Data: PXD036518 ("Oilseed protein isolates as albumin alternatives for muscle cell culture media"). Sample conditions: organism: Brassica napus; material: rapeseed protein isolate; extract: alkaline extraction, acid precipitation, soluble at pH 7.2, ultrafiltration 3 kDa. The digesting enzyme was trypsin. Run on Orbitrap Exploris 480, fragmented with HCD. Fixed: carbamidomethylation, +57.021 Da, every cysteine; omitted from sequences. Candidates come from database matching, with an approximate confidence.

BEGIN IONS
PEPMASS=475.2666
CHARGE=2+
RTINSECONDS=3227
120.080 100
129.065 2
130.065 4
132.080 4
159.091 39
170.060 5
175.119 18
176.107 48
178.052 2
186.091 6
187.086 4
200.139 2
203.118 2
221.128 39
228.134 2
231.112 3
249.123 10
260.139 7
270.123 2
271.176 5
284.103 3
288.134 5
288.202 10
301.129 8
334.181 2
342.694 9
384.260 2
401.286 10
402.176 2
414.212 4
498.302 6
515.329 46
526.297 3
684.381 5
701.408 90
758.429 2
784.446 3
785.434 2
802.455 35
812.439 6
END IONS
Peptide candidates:
- FTWNILR [0.99]
Theoretical neutral mass: 948.5181 Da; Mass error: +0.5 ppm; Explained intensity: 83%; Bond coverage: 6 of 6; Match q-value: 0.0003; Residues whose order the peaks leave open: none
Assignments:
m/z 175.119: y1
m/z 288.202: y2
m/z 401.286: y3
m/z 515.329: y4
m/z 701.408: y5
m/z 802.455: y6
m/z 249.123: b2
m/z 271.176: y2-NH3
m/z 384.260: y3-NH3
m/z 498.302: y4-NH3
m/z 684.381: y5-NH3
m/z 342.694: y5-NH3++
m/z 784.446: y6-H2O
m/z 785.434: y6-NH3
m/z 231.112: b2-H2O
m/z 221.128: a2
m/z 200.139: internal NI-CO
m/z 228.134: internal NI
m/z 260.139: internal TW-CO
m/z 270.123: internal TW-H2O
m/z 288.134: internal TW
m/z 301.129: internal WN
m/z 402.176: internal TWN
m/z 414.212: internal WNI
m/z 120.080: immonium F
m/z 159.091: immonium W